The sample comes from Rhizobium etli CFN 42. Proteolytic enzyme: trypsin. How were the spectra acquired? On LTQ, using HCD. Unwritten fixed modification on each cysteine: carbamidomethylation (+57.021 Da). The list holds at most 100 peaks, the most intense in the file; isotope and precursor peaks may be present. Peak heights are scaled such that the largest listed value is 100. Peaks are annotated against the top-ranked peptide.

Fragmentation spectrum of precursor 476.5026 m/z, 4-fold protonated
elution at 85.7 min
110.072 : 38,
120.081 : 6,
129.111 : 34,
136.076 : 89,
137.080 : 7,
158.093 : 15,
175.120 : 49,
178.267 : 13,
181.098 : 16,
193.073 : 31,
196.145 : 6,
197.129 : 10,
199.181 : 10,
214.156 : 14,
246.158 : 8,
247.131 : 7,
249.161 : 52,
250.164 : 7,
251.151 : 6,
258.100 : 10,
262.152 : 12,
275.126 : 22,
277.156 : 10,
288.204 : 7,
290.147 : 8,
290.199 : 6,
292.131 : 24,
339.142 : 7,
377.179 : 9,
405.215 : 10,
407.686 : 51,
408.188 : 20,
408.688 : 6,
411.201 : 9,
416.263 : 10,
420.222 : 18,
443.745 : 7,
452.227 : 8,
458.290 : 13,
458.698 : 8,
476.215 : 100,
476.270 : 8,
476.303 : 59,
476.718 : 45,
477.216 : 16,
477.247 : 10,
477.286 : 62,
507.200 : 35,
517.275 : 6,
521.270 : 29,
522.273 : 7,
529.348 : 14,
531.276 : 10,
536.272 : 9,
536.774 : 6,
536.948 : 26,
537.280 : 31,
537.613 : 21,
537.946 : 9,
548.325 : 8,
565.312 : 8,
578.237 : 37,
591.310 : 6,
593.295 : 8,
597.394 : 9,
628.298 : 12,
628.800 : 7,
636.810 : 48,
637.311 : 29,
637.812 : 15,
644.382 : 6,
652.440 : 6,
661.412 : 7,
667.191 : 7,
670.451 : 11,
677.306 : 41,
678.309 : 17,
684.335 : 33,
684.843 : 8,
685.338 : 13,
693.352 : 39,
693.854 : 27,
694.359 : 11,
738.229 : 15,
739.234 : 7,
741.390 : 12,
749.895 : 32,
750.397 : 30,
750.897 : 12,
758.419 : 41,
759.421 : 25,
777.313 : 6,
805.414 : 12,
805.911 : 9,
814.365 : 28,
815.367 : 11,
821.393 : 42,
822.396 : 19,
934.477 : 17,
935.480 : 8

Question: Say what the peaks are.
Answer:
| m/z | ion |
|---|---|
| 110.072 | immonium H |
| 136.076 | immonium Y |
| 137.080 | immonium Y isotope |
| 158.093 | y1-NH3 |
| 175.120 | y1 |
| 249.161 | a2 |
| 250.164 | a2 isotope |
| 251.151 | int(HL) |
| 277.156 | b2 |
| 292.131 | int(YQ) |
| 339.142 | int(SNH) |
| 405.215 | b3 |
| 411.201 | y7^2+ |
| 420.222 | y4 |
| 452.227 | int(ISNH) |
| 521.270 | y5 |
| 522.273 | y5 isotope |
| 536.272 | y9^2+ |
| 536.774 | y9^2+ isotope |
| 593.295 | y10^2+ |
| 628.298 | y11-NH3^2+ |
| 628.800 | y11-NH3^2+ isotope |
| 636.810 | y11^2+ |
| 637.311 | y11^2+ isotope |
| 637.812 | y11^2+ 2nd isotope |
| 684.335 | y6 |
| 685.338 | y6 isotope |
| 693.352 | y12^2+ |
| 693.854 | y12^2+ isotope |
| 694.359 | y12^2+ 2nd isotope |
| 749.895 | y13^2+ |
| 750.397 | y13^2+ isotope |
| 750.897 | y13^2+ 2nd isotope |
| 805.414 | b14-H2O^2+ |
| 805.911 | b14-H2O^2+ isotope |
| 821.393 | y7 |
| 822.396 | y7 isotope |
| 934.477 | y8 |
| 935.480 | y8 isotope |

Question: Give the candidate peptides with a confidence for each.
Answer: LYQLISNHLHYTGSTR (prob. 0.99)

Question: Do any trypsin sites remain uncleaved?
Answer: No site was missed.

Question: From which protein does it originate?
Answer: Glutamate synthase [NADPH] large chain (gltB, Q2K4B4), residues 1518 to 1533.